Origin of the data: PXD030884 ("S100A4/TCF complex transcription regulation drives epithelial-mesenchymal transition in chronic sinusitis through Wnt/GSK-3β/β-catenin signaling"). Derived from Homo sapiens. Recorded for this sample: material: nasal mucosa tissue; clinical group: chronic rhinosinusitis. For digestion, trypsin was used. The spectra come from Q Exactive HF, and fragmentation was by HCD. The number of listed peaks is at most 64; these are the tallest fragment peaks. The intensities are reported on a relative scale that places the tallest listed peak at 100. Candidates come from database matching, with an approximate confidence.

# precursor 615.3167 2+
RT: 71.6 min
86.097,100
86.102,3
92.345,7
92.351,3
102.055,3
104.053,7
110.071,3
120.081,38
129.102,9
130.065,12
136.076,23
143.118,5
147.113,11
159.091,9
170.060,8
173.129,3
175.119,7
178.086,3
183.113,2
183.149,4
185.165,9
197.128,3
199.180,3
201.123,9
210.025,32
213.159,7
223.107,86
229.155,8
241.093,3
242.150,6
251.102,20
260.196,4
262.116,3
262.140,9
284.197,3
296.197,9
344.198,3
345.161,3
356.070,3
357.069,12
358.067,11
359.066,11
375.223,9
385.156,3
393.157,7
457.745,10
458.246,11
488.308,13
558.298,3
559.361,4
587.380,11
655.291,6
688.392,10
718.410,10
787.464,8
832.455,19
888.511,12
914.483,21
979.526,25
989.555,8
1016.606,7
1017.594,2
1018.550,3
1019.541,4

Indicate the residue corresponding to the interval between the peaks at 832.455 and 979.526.
Subtraction gives 147.071, which matches the residue mass of phenylalanine (F) (147.068).

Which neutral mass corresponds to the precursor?
1228.619 Da, calculated as (m/z − 1.00728) × 2.

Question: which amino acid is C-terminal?
K, that is, lysine.

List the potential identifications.
1) SYFNMVLIDK (prob. 99%)

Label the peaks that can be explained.
- 86.10: imm(L/I)
- 104.05: imm(M)
- 120.08: imm(F)
- 129.10: y1-H2O
- 136.08: imm(Y)
- 147.11: y1
- 185.17: internal-VL-CO
- 213.16: internal-VL
- 223.11: a2
- 251.10: b2
- 262.12: internal-FN
- 262.14: y2
- 344.20: internal-MVL
- 345.16: internal-NMV
- 375.22: y3
- 393.16: internal-FNM
- 458.25: internal-NMVL
- 488.31: y4
- 587.38: y5
- 718.41: y6
- 832.46: y7
- 979.53: y8

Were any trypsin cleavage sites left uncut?
Count: 0.